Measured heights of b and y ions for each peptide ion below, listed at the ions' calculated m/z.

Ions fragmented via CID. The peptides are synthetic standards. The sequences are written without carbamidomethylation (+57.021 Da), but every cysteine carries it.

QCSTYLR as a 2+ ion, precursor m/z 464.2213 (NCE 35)
799.377 / 29 <y6>; 753.324 / 4 <b6>; 640.240 / 15 <b5>; 639.346 / 55 <y5>; 552.314 / 37 <y4>
451.266 / 66 <y3>; 400.192 / 79 <y6++>; 376.129 / 2 <b3>; 320.177 / 5 <y5++>; 289.096 / 16 <b2>
288.203 / 100 <y2>; 276.661 / 4 <y4++>; 175.119 / 24 <y1>

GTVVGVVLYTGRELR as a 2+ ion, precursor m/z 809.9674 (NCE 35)
1444.816 / 36 <b14>; 1361.790 / 2 <y12>; 1331.732 / 100 <b13>; 1262.722 / 8 <y11>; 1205.700 / 4 <y10>
1202.689 / 14 <b12>; 1106.632 / 16 <y9>; 1046.588 / 9 <b11>; 1007.563 / 9 <y8>; 989.567 / 3 <b10>
894.479 / 14 <y7>; 888.519 / 2 <b9>; 781.457 / 9 <y14++>; 731.416 / 16 <y6>; 725.456 / 4 <b8>
722.912 / 3 <b14++>; 681.399 / 13 <y12++>; 631.864 / 7 <y11++>; 630.368 / 7 <y5>; 612.372 / 3 <b7>
603.354 / 6 <y10++>; 601.848 / 3 <b12++>; 573.347 / 1 <y4>; 553.819 / 5 <y9++>; 513.303 / 6 <b6>
504.285 / 3 <y8++>; 447.743 / 2 <y7++>; 417.246 / 5 <y3>; 414.235 / 4 <b5>; 357.213 / 3 <b4>
288.203 / 52 <y2>; 258.145 / 2 <b3>

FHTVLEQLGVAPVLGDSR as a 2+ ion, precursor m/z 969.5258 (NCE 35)
1763.933 / 2 <b17>; 1676.901 / 10 <b16>; 1653.917 / 12 <y16>; 1561.874 / 3 <b15>; 1552.869 / 8 <y15>
1504.852 / 7 <b14>; 1453.801 / 13 <y14>; 1391.768 / 13 <b13>; 1340.717 / 19 <y13>; 1292.700 / 3 <b12>
1211.674 / 16 <y12>; 1195.647 / 60 <b11>; 1124.610 / 67 <b10>; 1083.616 / 22 <y11>; 1025.542 / 22 <b9>
913.510 / 21 <y9>; 895.992 / 23 <y17++>; 882.470 / 4 <b17++>; 855.436 / 22 <b7>; 838.954 / 58 <b16++>
827.462 / 4 <y16++>; 814.442 / 100 <y8>; 781.440 / 7 <b15++>; 776.938 / 2 <y15++>; 743.405 / 79 <y7>
727.377 / 15 <b6>; 696.388 / 3 <b13++>; 670.862 / 3 <y13++>; 646.854 / 3 <b12++>; 646.352 / 3 <y6>
606.341 / 1 <y12++>; 598.335 / 9 <b5>; 562.809 / 3 <b10++>; 547.283 / 10 <y5>; 542.311 / 3 <y11++>
513.274 / 3 <b9++>; 485.769 / 3 <y10++>; 485.251 / 3 <b4>; 457.259 / 2 <y9++>; 434.199 / 5 <y4>
386.182 / 3 <b3>; 377.178 / 3 <y3>; 285.135 / 5 <b2>

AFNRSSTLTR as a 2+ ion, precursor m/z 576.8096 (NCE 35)
978.500 / 56 <b9>; 934.506 / 33 <y8>; 877.453 / 55 <b8>; 820.464 / 2 <y7>; 764.369 / 22 <b7>
664.362 / 100 <y6>; 663.321 / 8 <b6>; 541.291 / 20 <y9++>; 490.298 / 20 <y4>; 489.257 / 38 <b4>
467.757 / 20 <y8++>; 439.230 / 2 <b8++>; 410.735 / 9 <y7++>; 389.251 / 13 <y3>; 333.156 / 2 <b3>
276.167 / 23 <y2>; 219.113 / 8 <b2>; 175.119 / 24 <y1>

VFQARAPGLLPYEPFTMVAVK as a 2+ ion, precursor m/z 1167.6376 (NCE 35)
1918.988 / 5 <b17>; 1787.948 / 4 <b16>; 1732.934 / 4 <y16>; 1686.900 / 8 <b15>; 1661.897 / 15 <y15>
1539.832 / 1 <b14>; 1442.779 / 75 <b13>; 1394.739 / 9 <y12>; 1313.736 / 14 <b12>; 1281.655 / 45 <y11>
1184.602 / 2 <y10>; 1150.673 / 9 <b11>; 1118.103 / 4 <y20++>; 1094.585 / 7 <b20++>; 1053.620 / 100 <b10>
1045.051 / 14 <b19++>; 1021.539 / 7 <y9>; 1009.532 / 8 <b18++>; 980.540 / 6 <y18++>; 959.998 / 8 <b17++>
945.021 / 2 <y17++>; 940.536 / 22 <b9>; 894.478 / 7 <b16++>; 892.496 / 30 <y8>; 866.971 / 4 <y16++>
843.954 / 2 <b15++>; 831.452 / 2 <y15++>; 827.452 / 4 <b8>; 795.443 / 2 <y7>; 770.431 / 5 <b7>
721.893 / 2 <b13++>; 673.378 / 12 <b6>; 648.375 / 5 <y6>; 641.331 / 1 <y11++>; 602.341 / 10 <b5>
547.327 / 3 <y5>; 416.287 / 3 <y4>

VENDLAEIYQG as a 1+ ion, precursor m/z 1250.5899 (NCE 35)
1175.558 / 90 <b10>; 1047.499 / 82 <b9>; 1022.479 / 4 <y9>; 884.436 / 100 <b8>; 793.409 / 2 <y7>
771.352 / 25 <b7>; 680.325 / 5 <y6>; 642.309 / 5 <b6>; 609.288 / 5 <y5>; 571.272 / 4 <b5>
480.245 / 1 <y4>; 458.188 / 2 <b4>

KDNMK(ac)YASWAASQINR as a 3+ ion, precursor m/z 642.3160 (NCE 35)
1308.604 / 1 <b11>; 1237.567 / 4 <b10>; 1166.530 / 5 <b9>; 1032.522 / 3 <y9>; 980.451 / 11 <b8>
945.490 / 3 <y8>; 898.923 / 6 <y15++>; 893.419 / 9 <b7>; 875.914 / 30 <b15++>; 841.409 / 10 <y14++>
822.381 / 4 <b6>; 818.893 / 70 <b14++>; 784.388 / 3 <y13++>; 762.351 / 53 <b13++>; 759.411 / 24 <y7>
718.868 / 5 <y12++>; 698.322 / 21 <b12++>; 688.374 / 58 <y6>; 659.318 / 10 <b5>; 654.806 / 27 <b11++>
633.815 / 17 <y11++>; 619.287 / 100 <b10++>; 617.337 / 52 <y5>; 583.769 / 17 <b9++>; 552.283 / 6 <y10++>
530.305 / 26 <y4>; 516.765 / 5 <y9++>; 490.729 / 7 <b8++>; 489.213 / 10 <b4>; 473.249 / 9 <y8++>
447.213 / 3 <b7++>; 411.694 / 2 <b6++>; 402.246 / 41 <y3>; 380.209 / 5 <y7++>; 358.172 / 5 <b3>
344.690 / 7 <y6++>; 330.163 / 2 <b5++>; 309.172 / 4 <y5++>; 289.162 / 28 <y2>; 245.110 / 1 <b4++>
244.129 / 2 <b2>

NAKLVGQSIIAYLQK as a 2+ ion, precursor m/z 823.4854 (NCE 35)
1499.858 / 5 <b14>; 1371.799 / 11 <b13>; 1332.789 / 47 <y12>; 1258.715 / 20 <b12>; 1219.704 / 52 <y11>
1120.636 / 100 <y10>; 1095.652 / 18 <b11>; 1063.615 / 14 <y9>; 1024.615 / 24 <b10>; 935.556 / 30 <y8>
911.531 / 14 <b9>; 848.524 / 12 <y7>; 798.447 / 9 <b8>; 766.464 / 20 <y14++>; 750.433 / 4 <b14++>
735.440 / 28 <y6>; 730.945 / 2 <y13++>; 711.415 / 15 <b7>; 686.403 / 1 <b13++>; 666.898 / 2 <y12++>
629.861 / 2 <b12++>; 622.356 / 34 <y5>; 610.356 / 2 <y11++>; 583.356 / 7 <b6>; 551.319 / 23 <y4>
548.330 / 1 <b11++>; 526.335 / 37 <b5>; 456.269 / 2 <b9++>; 427.266 / 21 <b4>; 388.255 / 16 <y3>
356.211 / 4 <b7++>; 314.182 / 11 <b3>; 275.171 / 3 <y2>

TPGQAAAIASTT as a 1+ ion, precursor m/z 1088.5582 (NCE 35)
987.511 / 4 <y11>; 969.500 / 37 <b11>; 890.458 / 10 <y10>; 868.452 / 21 <b10>; 833.436 / 8 <y9>
781.420 / 71 <b9>; 710.383 / 100 <b8>; 705.378 / 3 <y8>; 634.341 / 2 <y7>; 597.299 / 23 <b7>
563.304 / 2 <y6>; 526.262 / 8 <b6>; 492.266 / 3 <y5>; 455.225 / 7 <b5>; 384.188 / 4 <b4>

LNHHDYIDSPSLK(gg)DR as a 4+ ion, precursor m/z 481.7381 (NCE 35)
1095.485 / 3 <b9>; 1031.512 / 1 <y8>; 1008.453 / 4 <b8>; 893.426 / 4 <b7>; 829.453 / 3 <y6>
780.342 / 7 <b6>; 732.400 / 15 <y5>; 711.847 / 3 <y11++>; 696.831 / 16 <b12++>; 654.333 / 10 <y10++>
645.368 / 38 <y4>; 640.289 / 49 <b11++>; 617.279 / 7 <b5>; 604.287 / 30 <y14+++>; 596.773 / 8 <b10++>
583.945 / 14 <b14+++>; 572.801 / 12 <y9++>; 566.273 / 24 <y13+++>; 548.246 / 62 <b9++>; 545.602 / 14 <b13+++>
532.284 / 100 <y3>; 520.586 / 5 <y12+++>; 516.259 / 9 <y8++>; 504.730 / 77 <b8++>; 502.252 / 6 <b4>
474.900 / 3 <y11+++>; 464.890 / 3 <b12+++>; 458.746 / 60 <y7++>; 447.217 / 20 <b7++>; 436.558 / 2 <y10+++>
427.195 / 10 <b11+++>; 415.230 / 33 <y6++>; 398.184 / 2 <b10+++>; 390.675 / 18 <b6++>; 382.203 / 3 <y9+++>
366.704 / 3 <y5++>; 365.193 / 2 <b3>; 323.188 / 36 <y4++>; 309.143 / 17 <b5++>; 290.146 / 46 <y2>
277.156 / 1 <y6+++>; 266.646 / 11 <y3++>; 260.786 / 1 <b6+++>; 251.630 / 7 <b4++>; 228.134 / 4 <b2>
183.100 / 1 <b3++>; 175.119 / 15 <y1>

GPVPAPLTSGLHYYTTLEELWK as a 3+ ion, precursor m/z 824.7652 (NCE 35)
1159.607 / 4 <y20++>; 1110.073 / 100 <y19++>; 1061.546 / 3 <y18++>; 1026.028 / 13 <y17++>; 254.150 / 1 <b3>

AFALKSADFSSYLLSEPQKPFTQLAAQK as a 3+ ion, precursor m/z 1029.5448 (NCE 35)
1730.864 / 5 <b16>; 1685.922 / 2 <y15>; 1601.821 / 2 <b15>; 1572.838 / 7 <y14>; 1514.789 / 4 <b14>
1485.806 / 2 <y13>; 1470.761 / 5 <b27++>; 1434.761 / 4 <y26++>; 1401.705 / 2 <b13>; 1399.242 / 3 <y25++>
1371.213 / 1 <b25++>; 1356.763 / 28 <y12>; 1342.700 / 34 <y24++>; 1335.694 / 3 <b24++>; 1288.621 / 3 <b12>
1279.152 / 100 <b23++>; 1259.711 / 2 <y11>; 1235.137 / 18 <y22++>; 1215.123 / 3 <b22++>; 1199.618 / 15 <y21++>
1164.599 / 2 <b21++>; 1142.105 / 45 <y20++>; 1131.652 / 7 <y10>; 1125.557 / 4 <b11>; 1091.065 / 1 <b20++>
1068.570 / 10 <y19++>; 1042.539 / 2 <b19++>; 1038.526 / 2 <b10>; 1003.557 / 34 <y9>; 981.538 / 8 <y17++>
978.491 / 3 <b18++>; 951.493 / 5 <b9>; 914.462 / 3 <b17++>; 906.504 / 3 <y8>; 900.007 / 6 <y16++>
865.935 / 2 <b16++>; 843.465 / 5 <y15++>; 804.425 / 14 <b8>; 786.923 / 4 <y14++>; 759.436 / 3 <y7>
757.898 / 1 <b14++>; 743.407 / 3 <y13++>; 701.356 / 2 <b13++>; 689.398 / 4 <b7>; 678.885 / 17 <y12++>
658.388 / 2 <y6>; 618.361 / 6 <b6>; 531.329 / 2 <b5>; 530.330 / 3 <y5>; 519.766 / 1 <b10++>
417.246 / 3 <y4>; 403.234 / 6 <b4>; 402.716 / 1 <b8++>; 346.208 / 2 <y3>

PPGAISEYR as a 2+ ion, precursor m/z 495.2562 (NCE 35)
892.452 / 25 <y8>; 815.393 / 2 <b8>; 795.400 / 20 <y7>; 738.378 / 6 <y6>; 667.341 / 8 <y5>
652.330 / 41 <b7>; 554.257 / 15 <y4>; 523.287 / 1 <b6>; 467.225 / 4 <y3>; 446.730 / 100 <y8++>
436.255 / 8 <b5>; 338.182 / 64 <y2>; 323.171 / 5 <b4>; 252.134 / 1 <b3>; 195.113 / 2 <b2>
175.119 / 2 <y1>

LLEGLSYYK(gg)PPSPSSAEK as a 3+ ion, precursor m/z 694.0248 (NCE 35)
1181.620 / 25 <b9>; 983.991 / 5 <y17++>; 939.482 / 6 <b8>; 927.449 / 20 <y16++>; 902.959 / 2 <b16++>
899.447 / 38 <y9>; 867.441 / 1 <b15++>; 862.928 / 14 <y15++>; 834.417 / 4 <y14++>; 823.925 / 2 <b14++>
802.394 / 14 <y8>; 780.409 / 2 <b13++>; 777.875 / 9 <y13++>; 776.419 / 3 <b7>; 734.359 / 6 <y12++>
731.882 / 3 <b12++>; 705.341 / 2 <y7>; 652.828 / 7 <y11++>; 639.840 / 4 <b10++>; 618.309 / 8 <y6>
613.356 / 5 <b6>; 591.314 / 11 <b9++>; 571.296 / 9 <y10++>; 526.324 / 6 <b5>; 450.227 / 100 <y9++>
413.239 / 2 <b4>; 401.701 / 3 <y8++>; 356.218 / 4 <b3>; 347.193 / 1 <y3>; 227.175 / 3 <b2>